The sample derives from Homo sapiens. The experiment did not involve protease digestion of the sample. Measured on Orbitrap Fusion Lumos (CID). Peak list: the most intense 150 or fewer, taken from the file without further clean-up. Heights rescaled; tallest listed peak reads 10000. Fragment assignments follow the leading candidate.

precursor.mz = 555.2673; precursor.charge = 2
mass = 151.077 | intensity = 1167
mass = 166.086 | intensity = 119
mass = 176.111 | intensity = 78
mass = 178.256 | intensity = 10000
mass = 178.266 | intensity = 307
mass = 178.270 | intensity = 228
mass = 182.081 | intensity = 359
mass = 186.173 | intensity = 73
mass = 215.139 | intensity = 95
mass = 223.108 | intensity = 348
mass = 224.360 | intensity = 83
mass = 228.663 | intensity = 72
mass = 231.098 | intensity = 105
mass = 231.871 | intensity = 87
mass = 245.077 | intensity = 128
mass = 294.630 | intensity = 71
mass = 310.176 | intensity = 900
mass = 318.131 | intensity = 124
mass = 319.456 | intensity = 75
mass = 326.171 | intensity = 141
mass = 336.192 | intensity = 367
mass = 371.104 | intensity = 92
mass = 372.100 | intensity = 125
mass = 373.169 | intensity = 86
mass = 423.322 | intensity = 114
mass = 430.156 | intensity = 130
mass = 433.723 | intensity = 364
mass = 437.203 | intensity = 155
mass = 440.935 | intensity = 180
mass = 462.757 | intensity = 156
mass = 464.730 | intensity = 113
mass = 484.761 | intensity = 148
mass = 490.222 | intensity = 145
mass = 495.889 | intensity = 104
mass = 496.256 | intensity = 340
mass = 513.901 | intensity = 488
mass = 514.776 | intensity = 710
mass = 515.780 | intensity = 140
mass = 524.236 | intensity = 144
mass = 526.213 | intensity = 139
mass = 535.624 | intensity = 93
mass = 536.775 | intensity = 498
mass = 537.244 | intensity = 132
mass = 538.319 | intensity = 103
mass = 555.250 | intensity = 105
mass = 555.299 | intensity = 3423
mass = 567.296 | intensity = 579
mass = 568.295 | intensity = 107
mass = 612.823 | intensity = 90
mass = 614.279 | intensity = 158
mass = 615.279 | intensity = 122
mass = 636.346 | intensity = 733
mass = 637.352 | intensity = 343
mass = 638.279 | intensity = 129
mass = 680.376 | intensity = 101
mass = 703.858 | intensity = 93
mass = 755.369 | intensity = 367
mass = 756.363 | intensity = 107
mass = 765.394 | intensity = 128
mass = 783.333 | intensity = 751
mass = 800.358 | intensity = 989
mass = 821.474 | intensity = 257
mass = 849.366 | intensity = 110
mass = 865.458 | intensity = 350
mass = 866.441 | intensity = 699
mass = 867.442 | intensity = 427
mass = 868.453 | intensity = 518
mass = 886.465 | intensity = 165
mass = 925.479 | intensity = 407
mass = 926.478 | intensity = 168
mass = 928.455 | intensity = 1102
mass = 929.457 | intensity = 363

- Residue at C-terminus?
  Tyrosine, Y.

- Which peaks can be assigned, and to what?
  182.081 = y(1)+; 310.176 = y(2)+; 496.256 = y(3)+; 567.296 = y(4)+; 680.376 = y(5)+; 865.458 = y(7)+; 245.077 = b(2)+; 430.156 = b(4)+; 614.279 = b(6)+; 800.358 = b(7)+; 928.455 = b(8)+; 464.730 = b(8)++; 526.213 = b(5)-NH3+; 783.333 = b(7)-NH3+; 568.295 = y(4)+ M+1; 615.279 = b(6)+ M+1; 929.457 = b(8)+ M+1

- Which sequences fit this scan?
  * DEANIAWKY - firm
Apparently also in the isolation window: EITESGRIGF (2+, m/z 554.79): 166.086 = y(1)+; 223.108 = y(2)+; 336.192 = y(3)+; 636.346 = y(6)+; 765.394 = y(7)+; 866.441 = y(8)+; 886.465 = b(8)+